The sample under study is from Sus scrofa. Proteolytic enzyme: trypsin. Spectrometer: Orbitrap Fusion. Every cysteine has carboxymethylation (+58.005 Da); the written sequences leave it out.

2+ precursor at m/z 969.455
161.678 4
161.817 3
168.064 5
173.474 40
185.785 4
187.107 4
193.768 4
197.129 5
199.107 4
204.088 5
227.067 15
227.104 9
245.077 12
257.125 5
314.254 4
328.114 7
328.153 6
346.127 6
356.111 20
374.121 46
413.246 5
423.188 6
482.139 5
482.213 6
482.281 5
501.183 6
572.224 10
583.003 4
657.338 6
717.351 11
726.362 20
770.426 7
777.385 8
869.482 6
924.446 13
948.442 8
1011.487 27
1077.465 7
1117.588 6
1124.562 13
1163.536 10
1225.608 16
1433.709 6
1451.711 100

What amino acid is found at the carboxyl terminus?
K, lysine.

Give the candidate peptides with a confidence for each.
EDEIPETISFEMLDAAK - 0.99

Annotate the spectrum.
- 777.385: y7
- 924.446: y8
- 1011.487: y9
- 1124.562: y10
- 1225.608: y11
- 1451.711: y13
- 726.362: y13(2+)
- 245.077: b2
- 374.121: b3
- 1433.709: y13-18
- 717.351: y13-18(2+)
- 227.067: b2-18
- 356.111: b3-18
- 346.127: a3
- 199.107: internal PE-28
- 227.104: internal PE
- 328.153: internal PET

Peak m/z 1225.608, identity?
m/z: 1225.608 | Ion: y11 | Description: the last 11 residues (TISFEMLDAAK), charge 1+